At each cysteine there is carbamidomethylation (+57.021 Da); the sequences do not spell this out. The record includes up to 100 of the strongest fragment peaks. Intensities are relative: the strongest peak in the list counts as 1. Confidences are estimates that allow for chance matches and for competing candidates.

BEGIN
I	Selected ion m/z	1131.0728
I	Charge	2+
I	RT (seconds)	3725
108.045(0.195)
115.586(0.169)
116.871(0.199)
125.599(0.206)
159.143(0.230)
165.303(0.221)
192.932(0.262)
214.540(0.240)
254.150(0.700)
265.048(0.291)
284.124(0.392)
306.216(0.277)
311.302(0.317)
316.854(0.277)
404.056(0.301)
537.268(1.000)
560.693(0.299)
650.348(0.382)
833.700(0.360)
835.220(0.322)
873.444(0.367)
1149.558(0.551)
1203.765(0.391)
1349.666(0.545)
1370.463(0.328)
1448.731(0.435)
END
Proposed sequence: [Delta:H(2)C(2)]-LNPADLYVTVFEGSPSEGIAR (40%); else something unlisted (60%)
Neutral mass: 2260.131 Da
Peak annotations: 254.150: b2 | 284.124: PAD internal | 537.268: b5 | 650.348: b6 | 873.444: y9 | 1149.558: y11 | 1349.666: y13 | 1448.731: y14

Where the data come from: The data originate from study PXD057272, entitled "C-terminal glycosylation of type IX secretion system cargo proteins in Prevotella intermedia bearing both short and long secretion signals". Species: Prevotella intermedia ATCC 25611 = DSM 20706. Sample conditions: strain: ATCC 25611; medium: brain-heart infusion and tryptic soy broth with hemin, vitamin K and cysteine; time: 24 h growth. Proteins were proteolysed with trypsin. For these measurements the instrument was Orbitrap Fusion Lumos.